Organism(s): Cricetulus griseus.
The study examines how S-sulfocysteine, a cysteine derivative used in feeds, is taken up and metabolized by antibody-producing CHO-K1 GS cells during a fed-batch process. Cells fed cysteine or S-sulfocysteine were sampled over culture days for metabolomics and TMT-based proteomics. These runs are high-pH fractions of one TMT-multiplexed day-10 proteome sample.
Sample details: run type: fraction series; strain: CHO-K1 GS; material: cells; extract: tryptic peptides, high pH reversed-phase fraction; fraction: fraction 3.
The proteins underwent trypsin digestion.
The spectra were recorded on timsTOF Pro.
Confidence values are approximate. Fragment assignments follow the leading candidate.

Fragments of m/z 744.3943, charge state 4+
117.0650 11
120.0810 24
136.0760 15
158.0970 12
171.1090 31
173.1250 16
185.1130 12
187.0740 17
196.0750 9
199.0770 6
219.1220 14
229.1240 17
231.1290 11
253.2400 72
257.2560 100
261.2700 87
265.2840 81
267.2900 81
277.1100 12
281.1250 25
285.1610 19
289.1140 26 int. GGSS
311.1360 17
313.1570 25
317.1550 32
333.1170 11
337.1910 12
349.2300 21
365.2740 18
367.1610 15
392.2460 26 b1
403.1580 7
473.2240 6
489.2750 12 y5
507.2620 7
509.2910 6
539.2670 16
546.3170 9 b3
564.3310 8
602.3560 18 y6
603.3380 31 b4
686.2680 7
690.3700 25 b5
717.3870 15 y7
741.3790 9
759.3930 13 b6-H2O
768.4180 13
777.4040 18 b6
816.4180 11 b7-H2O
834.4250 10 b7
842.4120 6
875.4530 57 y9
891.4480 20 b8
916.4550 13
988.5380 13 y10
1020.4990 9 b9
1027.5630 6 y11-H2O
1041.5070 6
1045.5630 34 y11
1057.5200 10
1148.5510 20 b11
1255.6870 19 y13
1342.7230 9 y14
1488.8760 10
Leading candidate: (+304.21)-SPGGSSGGEGALIGSGGSPLGLGTDIGGSIR
Match confidence: confident
Mods: a TMTpro tag on the N-terminus
Molecular formula: C118[13C]7H209N35[15N]2O46
Monoisotopic mass: 2973.5328 Da
Mass error: +5.1 ppm
Matched intensity: 30%
From protein: Fatty-acid amide hydrolase 1 (Faah, G3GYM8)
Order not shown by the fragments: P2-G3, G10-A11, L12-G17, P19-L20, G23-T24, G27-R31